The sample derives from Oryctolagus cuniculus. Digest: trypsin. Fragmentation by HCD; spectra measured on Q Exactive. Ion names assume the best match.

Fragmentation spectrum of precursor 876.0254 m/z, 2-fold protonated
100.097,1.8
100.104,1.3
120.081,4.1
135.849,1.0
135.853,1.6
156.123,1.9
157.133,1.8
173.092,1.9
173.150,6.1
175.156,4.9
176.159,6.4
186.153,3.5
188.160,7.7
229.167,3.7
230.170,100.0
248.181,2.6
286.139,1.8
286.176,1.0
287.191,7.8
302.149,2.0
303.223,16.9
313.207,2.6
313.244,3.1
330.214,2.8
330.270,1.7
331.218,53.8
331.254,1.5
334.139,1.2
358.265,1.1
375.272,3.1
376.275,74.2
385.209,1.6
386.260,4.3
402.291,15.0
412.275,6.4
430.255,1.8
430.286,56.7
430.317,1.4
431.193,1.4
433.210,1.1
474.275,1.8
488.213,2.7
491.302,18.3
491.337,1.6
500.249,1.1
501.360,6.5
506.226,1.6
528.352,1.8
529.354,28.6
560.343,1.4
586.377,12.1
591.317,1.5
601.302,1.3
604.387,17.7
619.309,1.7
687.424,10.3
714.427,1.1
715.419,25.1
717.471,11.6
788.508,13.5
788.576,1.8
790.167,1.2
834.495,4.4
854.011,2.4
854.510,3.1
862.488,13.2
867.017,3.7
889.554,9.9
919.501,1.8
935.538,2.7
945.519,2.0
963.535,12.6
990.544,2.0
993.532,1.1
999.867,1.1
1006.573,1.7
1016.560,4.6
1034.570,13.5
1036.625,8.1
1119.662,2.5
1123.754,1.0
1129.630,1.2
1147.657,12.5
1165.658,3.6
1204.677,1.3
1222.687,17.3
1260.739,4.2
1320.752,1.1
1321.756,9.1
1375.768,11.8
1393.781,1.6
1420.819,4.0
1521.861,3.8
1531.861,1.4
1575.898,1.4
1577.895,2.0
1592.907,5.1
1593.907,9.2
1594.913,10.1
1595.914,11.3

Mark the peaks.
y_1 376.275 | y_2 491.302 | y_3 604.387 | y_4 717.471 | y_5 788.508 | y_6 889.554 | y_7 1036.625 | y_8 1165.658 | y_9 1222.687 | y_10 1321.756 | y_11 1420.819 | b_1 331.218 | b_2 430.286 | b_3 529.354 | b_4 586.377 | b_5 715.419 | b_6 862.488 | b_7 963.535 | b_8 1034.570 | b_9 1147.657 | b_10 1260.739 | b_11 1375.768 | y_1-H2O 358.265 | y_2-NH3 474.275 | y_9-H2O 1204.677 | b_2-H2O 412.275 | b_7-H2O 945.519 | b_8-H2O 1016.560 | a_1 303.223 | a_2 402.291 | a_3 501.360 | a_5 687.424 | a_6 834.495 | a_7 935.538 | a_8 1006.573 | a_9 1119.662 | precursor-H2O^2 867.017 | TA internal 173.092 | VGE internal 286.139 | TAL internal 286.176 | GEF internal 334.139 | VVGE internal 385.209 | VGEF internal 433.210 | immonium F 120.081 | intact tag 230.170

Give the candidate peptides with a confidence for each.
#1 (+229.16)-TVVGEFTALLDK(+229.16) (near certain, 99%)

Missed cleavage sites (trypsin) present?
No.

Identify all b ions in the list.
b1, b2, b3, b4, b5, b6, b7, b8, b9, b10 and b11.

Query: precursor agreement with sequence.
We calculate m/z 876.0214, so the error is +4.6 ppm.

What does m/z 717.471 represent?
The signal at m/z 717.471 corresponds to y_4, namely the last 4 residues (LLDK), charge 1+.